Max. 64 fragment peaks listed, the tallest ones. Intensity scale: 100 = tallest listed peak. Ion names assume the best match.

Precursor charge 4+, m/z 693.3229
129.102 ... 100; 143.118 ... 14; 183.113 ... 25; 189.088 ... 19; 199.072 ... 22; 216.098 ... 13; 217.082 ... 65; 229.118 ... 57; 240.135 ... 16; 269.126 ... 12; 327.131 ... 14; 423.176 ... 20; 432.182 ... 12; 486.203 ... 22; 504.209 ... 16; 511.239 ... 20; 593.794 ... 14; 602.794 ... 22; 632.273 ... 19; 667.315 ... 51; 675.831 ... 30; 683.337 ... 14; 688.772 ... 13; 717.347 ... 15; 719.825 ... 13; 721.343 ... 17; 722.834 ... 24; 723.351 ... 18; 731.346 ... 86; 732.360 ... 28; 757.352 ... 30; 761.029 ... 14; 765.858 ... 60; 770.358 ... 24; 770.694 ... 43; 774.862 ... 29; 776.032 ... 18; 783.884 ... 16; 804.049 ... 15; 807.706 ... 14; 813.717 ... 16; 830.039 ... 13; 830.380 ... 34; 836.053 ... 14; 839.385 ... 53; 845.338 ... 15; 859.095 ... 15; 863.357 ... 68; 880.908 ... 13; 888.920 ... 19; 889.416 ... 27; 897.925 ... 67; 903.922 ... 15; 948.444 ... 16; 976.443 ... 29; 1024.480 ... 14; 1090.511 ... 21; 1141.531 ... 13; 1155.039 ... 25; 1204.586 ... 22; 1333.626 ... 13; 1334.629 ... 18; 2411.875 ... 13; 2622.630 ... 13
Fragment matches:
a2+ 217.082
y2-H2O+ 229.118
PNG internal 269.126
b8-H2O++ 423.176
b8++ 432.182
b4-H2O+ 486.203
b4+ 504.209
b5+ 632.273
b14++ 719.825
b21+++ 770.358
b21+++ 13C 770.694
b8+ 863.357
y16-H2O++ 888.920
y16-NH3++ 889.416
y16++ 897.925
a9+ 948.444
b9+ 976.443
b20++ 1090.511
b21++ 1155.039
Candidate sequences: {"DEKMQSSGIPNGGHIRQESQEQSEV": 0.90}
Mods: none
Molecular formula: C111H180N36O45S
Calculated mass: 2769.2624 Da
Mass error: +0.0 ppm
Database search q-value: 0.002
Precursor neutral mass: 2769.262 Da
Order taken from the database: D1-M4, S6-G8, P10-H14, I15-Q20, Q22-V25

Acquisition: The protease used was Asp-N. Fragment spectra were generated by HCD and measured on Orbitrap Exploris 480.